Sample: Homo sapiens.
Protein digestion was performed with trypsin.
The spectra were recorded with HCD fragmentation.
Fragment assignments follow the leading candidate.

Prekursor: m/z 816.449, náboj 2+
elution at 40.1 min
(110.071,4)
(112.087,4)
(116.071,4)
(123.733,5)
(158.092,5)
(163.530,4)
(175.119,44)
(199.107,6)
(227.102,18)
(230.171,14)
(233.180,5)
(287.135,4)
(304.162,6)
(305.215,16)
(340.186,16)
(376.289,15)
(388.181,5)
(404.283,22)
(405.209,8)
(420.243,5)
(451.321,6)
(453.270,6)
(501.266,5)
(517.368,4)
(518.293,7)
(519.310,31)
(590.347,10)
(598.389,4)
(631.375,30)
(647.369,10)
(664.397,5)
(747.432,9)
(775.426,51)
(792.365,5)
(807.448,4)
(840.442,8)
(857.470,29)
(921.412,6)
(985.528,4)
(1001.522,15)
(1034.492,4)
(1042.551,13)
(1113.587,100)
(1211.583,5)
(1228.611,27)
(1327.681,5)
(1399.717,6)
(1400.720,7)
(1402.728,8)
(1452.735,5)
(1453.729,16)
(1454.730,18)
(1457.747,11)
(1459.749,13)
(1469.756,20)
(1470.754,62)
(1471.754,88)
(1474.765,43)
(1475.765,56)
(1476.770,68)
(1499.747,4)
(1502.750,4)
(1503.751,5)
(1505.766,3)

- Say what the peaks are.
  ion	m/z
y1 +R	175.12
y2 +E	304.16
y3 +T	405.21
y4 +L	518.29
y5 +L	631.38
y7 +PE	857.47
y8 +Q	985.53
y9 +G	1042.55
y10 +A	1113.59
y11 +D	1228.61
b1 +[TMTpro]-V	404.28
b2 +D	519.31
b3 +A	590.35
b4 +G	647.37
b5 +Q	775.43
b7 +PE	1001.52
y1-NH3	158.09
y2-NH3	287.14
y3-NH3	388.18
y4-NH3	501.27
y7-NH3	840.44
y11-NH3	1211.58
a1	376.29
a5	747.43
p-H2O^2+	807.45
internal PE-CO	199.11
internal PE	227.10
internal PEL	340.19
internal PELL	453.27
imm(R-NH3)	112.09
cleaved tag	305.22

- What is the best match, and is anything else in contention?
  1. [TMTpro]-VDAGQPELLTER | confident, 99%

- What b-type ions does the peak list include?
  b1, b2, b3, b4, b5 and b7.

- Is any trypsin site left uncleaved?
  Count: 0.